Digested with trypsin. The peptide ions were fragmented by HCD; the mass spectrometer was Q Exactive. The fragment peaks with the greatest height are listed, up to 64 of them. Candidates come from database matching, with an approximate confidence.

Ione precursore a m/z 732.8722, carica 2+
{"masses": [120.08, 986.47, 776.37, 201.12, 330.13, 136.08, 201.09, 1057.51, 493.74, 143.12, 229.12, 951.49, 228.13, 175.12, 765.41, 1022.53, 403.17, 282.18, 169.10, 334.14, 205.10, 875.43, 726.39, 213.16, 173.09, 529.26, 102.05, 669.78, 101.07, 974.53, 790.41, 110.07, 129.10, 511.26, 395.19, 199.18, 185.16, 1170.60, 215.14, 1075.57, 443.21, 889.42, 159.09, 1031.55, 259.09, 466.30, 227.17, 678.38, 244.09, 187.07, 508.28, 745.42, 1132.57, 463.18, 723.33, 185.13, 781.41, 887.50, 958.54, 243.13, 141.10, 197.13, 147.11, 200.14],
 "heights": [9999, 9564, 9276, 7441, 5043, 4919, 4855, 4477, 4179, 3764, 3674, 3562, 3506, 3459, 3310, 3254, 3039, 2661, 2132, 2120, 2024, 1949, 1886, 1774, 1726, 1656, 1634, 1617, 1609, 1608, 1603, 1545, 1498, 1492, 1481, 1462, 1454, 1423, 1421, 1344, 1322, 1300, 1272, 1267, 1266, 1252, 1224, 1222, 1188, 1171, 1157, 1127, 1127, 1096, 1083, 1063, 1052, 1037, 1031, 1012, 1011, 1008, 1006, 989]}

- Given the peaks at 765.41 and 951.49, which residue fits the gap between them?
  The step is 186.08; tryptophan (W) has residue mass 186.08 and matches it.

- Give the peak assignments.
  y1 +K = 147.11, y3 +M[+15.9949]T = 395.19, y4 +I = 508.28, y6 +AV = 678.38, y7 +S = 765.41, y8 +W = 951.49, y9 +A = 1022.53, b2 +AE = 201.09, b3 +E = 330.13, b4 +I = 443.21, y1-H2O = 129.10, y9-CH4SO = 958.54, a2 = 173.09, imm E = 102.05, imm W = 159.09

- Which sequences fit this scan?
  * AEEIAWSAVIM[+15.9949]TK [0.99]

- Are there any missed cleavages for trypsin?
  It has none.

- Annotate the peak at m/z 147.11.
  Peak at m/z 147.11, assigned y1: the last residue (K), charge 1+.

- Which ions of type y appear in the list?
  y1, y3, y4, y6, y7, y8 and y9.